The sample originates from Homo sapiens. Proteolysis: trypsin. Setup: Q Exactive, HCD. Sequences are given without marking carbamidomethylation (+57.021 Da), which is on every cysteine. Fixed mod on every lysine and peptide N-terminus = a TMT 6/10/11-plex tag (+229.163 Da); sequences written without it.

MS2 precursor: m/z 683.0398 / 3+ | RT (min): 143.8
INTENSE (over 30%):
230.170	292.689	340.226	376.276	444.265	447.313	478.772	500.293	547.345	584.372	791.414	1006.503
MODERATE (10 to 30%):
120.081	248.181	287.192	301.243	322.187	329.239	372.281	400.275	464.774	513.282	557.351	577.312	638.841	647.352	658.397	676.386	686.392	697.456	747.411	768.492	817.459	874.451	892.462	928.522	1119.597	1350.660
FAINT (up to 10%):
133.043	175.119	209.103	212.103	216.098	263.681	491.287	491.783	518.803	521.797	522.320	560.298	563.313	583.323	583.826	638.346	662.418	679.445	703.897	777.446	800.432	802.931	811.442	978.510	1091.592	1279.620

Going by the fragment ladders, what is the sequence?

The precursor sits at m/z 683.0398 with charge 3+, so the neutral mass is 2046.098 Da.

y series from the C-terminal end, starting value H2O + H+ (19.018):
y1 376.276: +357.258 = K(+229.16)
y2 447.313: +71.037 = A
y3 584.372: +137.059 = H
y4 697.456: +113.084 = L/I
y5 768.492: +71.036 = A
y6 928.522: +160.030 = C(+57.02)
From the end of the y ladder to the whole peptide (MH+): 1118.58 = an unassigned stretch

In the b series, reading runs from the N-terminus and begins at a proton (1.007):
b1 287.192: +286.185 = G with the terminal +229.16
b2 400.275: +113.083 = L/I
b3 547.345: +147.070 = F
b4 676.386: +129.041 = E
b5 791.414: +115.028 = D
b6 892.462: +101.048 = T
b7 1006.503: +114.041 = N
b8 1119.597: +113.094 = L/I
b9 1279.620: +160.023 = C(+57.02)
b10 1350.660: +71.040 = A

The match is GLFEDTNLCAIHAK (calculated mass 2046.097 Da). The mass differences alone cannot distinguish L from I.

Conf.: 99%
Fragment matches:
* 120.081 = immonium F
* 133.043 = immonium C(cam)
* 209.103 = int. HA
* 216.098 = int. TN
* 230.170 = tag ion
* 287.192 = b1
* 292.689 = y3²⁺
* 322.187 = int. AIH
* 372.281 = a2
* 376.276 = y1
* 400.275 = b2
* 447.313 = y2
* 547.345 = b3
* 584.372 = y3
* 676.386 = b4
* 679.445 = y4-H2O
* 697.456 = y4
* 768.492 = y5
* 791.414 = b5
* 874.451 = b6-H2O
* 892.462 = b6
* 928.522 = y6
* 978.510 = a7
* 1006.503 = b7
* 1091.592 = a8
* 1119.597 = b8
* 1279.620 = b9
* 1350.660 = b10